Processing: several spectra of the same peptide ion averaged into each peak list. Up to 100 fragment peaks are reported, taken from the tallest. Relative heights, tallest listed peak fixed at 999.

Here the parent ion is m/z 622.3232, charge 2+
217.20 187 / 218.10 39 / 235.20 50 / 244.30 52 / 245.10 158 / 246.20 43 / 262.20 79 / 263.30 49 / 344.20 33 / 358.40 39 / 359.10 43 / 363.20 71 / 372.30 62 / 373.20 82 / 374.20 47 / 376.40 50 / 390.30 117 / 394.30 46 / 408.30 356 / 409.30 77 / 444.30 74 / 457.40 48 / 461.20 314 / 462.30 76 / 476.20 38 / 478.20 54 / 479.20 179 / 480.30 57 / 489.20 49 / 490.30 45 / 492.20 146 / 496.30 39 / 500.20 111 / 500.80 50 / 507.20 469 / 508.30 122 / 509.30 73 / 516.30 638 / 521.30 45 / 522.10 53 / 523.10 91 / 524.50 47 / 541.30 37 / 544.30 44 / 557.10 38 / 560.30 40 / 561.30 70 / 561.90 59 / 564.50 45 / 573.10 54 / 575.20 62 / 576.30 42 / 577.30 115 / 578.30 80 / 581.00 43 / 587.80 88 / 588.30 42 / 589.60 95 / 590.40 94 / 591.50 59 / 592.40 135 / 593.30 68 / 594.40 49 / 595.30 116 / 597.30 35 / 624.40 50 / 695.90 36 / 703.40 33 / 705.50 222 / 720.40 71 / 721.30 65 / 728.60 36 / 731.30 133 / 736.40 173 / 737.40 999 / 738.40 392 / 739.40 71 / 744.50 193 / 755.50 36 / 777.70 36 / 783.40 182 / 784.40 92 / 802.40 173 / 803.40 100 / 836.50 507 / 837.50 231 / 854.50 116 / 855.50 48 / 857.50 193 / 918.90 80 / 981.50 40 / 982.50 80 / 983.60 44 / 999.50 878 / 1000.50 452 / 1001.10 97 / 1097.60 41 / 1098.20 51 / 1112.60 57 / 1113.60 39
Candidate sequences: {"MLYVIYAQDK": "99%"}
Elemental formula: C58H90N12O16S
Calculated monoisotopic mass: 1242.6318 Da
Share of listed intensity explained: 54%
Protein match: Protein YciI (yciI, P0AB55)
Residues: 1-10
Species: Escherichia coli
Identified fragments: 217.20 = a2; 245.10 = b2; 262.20 = y2; 373.20 = y3-NH3; 390.30 = y3 or b3-H2O; 408.30 = b3; 409.30 = b3 M+1; 461.20 = y4; 462.30 = y4 M+1; 479.20 = a4; 489.20 = b4-H2O; 500.20 = y8(2+); 507.20 = b4; 508.30 = b4 M+1; 720.40 = y6-NH3; 737.40 = y6; 738.40 = y6 M+1; 783.40 = b6; 784.40 = b6 M+1; 836.50 = y7; 837.50 = y7 M+1; 854.50 = b7; 855.50 = b7 M+1; 981.50 = y8-H2O; 999.50 = y8; 1000.50 = y8 M+1; 1097.60 = b9; 1112.60 = y9; 1113.60 = y9 M+1

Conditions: The sample derives from Escherichia coli. MS/MS fragmentation: CID. Fragment masses are of low resolution, good to about 0.5 m/z.